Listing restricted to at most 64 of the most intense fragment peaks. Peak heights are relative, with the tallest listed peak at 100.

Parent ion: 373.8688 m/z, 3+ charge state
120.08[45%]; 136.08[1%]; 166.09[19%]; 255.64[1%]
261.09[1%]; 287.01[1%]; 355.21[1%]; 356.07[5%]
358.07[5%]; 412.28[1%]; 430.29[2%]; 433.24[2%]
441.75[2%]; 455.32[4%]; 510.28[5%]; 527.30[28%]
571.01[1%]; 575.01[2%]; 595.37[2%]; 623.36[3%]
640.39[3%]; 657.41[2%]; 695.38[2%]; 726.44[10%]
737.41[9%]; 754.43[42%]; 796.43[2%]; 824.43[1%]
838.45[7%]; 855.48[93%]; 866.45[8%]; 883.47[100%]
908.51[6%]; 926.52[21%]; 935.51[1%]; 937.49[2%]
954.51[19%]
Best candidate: RVRDINEAF 99%
Modifications: none; Precursor error: +1.2 ppm; Explained intensity: 89%; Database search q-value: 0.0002
Fragment assignments: y(1) (166.09) | b(3) (412.28) | b(4) (527.30) | b(5) (640.39) | b(6) (754.43) | b(7) (883.47) | b(8) (954.51) | b(2)-NH3²⁺ (120.08) | b(4)-NH3 (510.28) | b(4)-NH3²⁺ (255.64) | b(5)-NH3 (623.36) | b(6)-NH3 (737.41) | b(7)-NH3 (866.45) | b(7)-H2O²⁺ (433.24) | b(8)-NH3 (937.49) | a(6) (726.44) | a(7) (855.48) | a(8) (926.52)

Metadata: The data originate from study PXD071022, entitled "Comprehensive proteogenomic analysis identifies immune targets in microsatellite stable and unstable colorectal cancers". The sample was obtained from Homo sapiens. The sample: material: primary tumor tissue (colon); clinical group: colorectal adenocarcinoma; extract: HLA class I peptides (W6/32 immunoprecipitation). No enzymatic digestion preceded the measurement of these peptides. The spectra were recorded on Orbitrap Ascend.